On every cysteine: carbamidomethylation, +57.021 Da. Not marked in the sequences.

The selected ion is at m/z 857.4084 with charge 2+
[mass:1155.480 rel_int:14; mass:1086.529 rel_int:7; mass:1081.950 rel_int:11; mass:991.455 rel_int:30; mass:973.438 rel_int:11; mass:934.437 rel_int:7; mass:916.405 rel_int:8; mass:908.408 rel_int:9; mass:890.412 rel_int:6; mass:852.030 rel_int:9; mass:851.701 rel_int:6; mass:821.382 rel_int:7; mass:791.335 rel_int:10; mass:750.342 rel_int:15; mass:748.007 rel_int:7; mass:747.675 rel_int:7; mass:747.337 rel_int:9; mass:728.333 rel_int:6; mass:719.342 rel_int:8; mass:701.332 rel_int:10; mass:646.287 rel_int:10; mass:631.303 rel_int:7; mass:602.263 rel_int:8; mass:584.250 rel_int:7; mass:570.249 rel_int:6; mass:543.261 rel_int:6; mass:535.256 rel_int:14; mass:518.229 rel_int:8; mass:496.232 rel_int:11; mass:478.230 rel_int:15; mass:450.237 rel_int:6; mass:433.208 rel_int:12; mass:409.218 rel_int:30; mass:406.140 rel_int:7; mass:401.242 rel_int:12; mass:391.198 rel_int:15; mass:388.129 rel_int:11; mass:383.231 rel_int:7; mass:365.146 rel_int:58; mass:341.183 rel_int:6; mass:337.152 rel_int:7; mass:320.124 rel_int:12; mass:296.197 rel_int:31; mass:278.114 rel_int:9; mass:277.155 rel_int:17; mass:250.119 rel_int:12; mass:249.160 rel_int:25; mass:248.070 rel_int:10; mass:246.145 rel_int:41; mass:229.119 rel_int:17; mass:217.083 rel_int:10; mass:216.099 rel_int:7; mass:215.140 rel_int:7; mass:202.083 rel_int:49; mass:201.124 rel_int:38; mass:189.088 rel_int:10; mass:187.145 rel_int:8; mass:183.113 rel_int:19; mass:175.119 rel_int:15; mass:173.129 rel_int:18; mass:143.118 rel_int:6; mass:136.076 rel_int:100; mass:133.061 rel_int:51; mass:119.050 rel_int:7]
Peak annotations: 133.061 [y1], 246.145 [y2], 201.124 [b2], 401.242 [b4], 719.342 [b7], 934.437 [b9], 991.455 [b10], 229.119 [y2-NH3], 391.198 [y3-H2O], 183.113 [b2-H2O], 296.197 [b3-H2O], 383.231 [b4-H2O], 543.261 [b5-H2O], 701.332 [b7-H2O], 973.438 [b10-H2O], 1086.529 [b11-H2O], 173.129 [a2], 187.145 [int TI-CO], 202.083 [int SN], 215.140 [int TI], 216.099 [int SQ], 248.070 [int SC], 249.160 [int YL-CO], 250.119 [int NY-CO], 277.155 [int YL], 278.114 [int NY], 365.146 [int SNY], 406.140 [int SCSA], 478.230 [int ISNY], 136.076 [immonium Y]
Potential peptides:
1. VTISCSASQGISNYLN (fairly confident, 90%)
Molecular formula: C71H116N20O27S | Mass error: -1.0 ppm | Bond coverage: 7 of 15 | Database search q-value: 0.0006 | Measured neutral mass: 1712.802 Da | Specificity: one end was not made by the enzyme

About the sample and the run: Peptides were generated by digestion with trypsin. Which instrument and fragmentation? Q Exactive HF and HCD.